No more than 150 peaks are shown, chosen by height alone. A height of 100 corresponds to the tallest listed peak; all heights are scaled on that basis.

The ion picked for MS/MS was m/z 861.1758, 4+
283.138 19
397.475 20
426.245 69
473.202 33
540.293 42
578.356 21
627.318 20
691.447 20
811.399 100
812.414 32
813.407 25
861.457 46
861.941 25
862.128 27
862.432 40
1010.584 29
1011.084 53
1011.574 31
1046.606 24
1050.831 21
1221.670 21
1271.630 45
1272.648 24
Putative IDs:
1. ILHTLLASGEDALDFTQESEPSYIGDVNPPGR, low, 60%
2. something unlisted, low, 40%
Fragment assignments:
y4 426.25
y5 540.29
b5 578.36
y12-H2O²⁺ 627.32
b6 691.45
y8 811.40
b12 1221.67
y12 1271.63

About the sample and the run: The sample derives from Mus musculus. Protein cleavage by trypsin. MS2 spectra: HCD, acquired on Orbitrap Exploris 480.